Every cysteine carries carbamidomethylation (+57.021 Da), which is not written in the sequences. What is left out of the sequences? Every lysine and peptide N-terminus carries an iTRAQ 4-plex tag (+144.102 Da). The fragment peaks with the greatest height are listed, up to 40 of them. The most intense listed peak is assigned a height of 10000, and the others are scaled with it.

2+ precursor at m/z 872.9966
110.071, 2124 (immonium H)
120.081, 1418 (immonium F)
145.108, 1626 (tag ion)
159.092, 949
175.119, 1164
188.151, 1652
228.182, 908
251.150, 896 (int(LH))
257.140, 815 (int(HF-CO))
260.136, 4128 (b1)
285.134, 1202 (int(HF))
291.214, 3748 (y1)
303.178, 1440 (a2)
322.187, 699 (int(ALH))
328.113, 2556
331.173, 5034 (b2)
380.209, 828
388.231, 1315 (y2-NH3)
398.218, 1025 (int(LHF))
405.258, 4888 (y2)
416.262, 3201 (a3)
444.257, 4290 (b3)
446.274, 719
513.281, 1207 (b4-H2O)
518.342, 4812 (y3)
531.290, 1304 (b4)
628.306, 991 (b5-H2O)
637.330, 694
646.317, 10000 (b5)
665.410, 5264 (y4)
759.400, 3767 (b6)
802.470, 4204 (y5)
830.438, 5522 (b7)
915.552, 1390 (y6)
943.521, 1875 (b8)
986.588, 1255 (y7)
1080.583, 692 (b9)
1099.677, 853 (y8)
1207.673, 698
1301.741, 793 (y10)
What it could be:
1) DALSDLALHFLNK	0.99
PTMs: only the fixed ones | Chemical formula: C74[13C]6H129N19[15N]2O22 | Theoretical neutral mass: 1743.9763 Da | Backbone bonds with an ion: 12 of 12 | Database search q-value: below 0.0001 | Protein's organism: Mus musculus | Residues the ladder does not order: none

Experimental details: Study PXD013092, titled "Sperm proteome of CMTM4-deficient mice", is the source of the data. The sample was taken from Mus musculus. Digestion protease: trypsin. MS instrument: Q Exactive.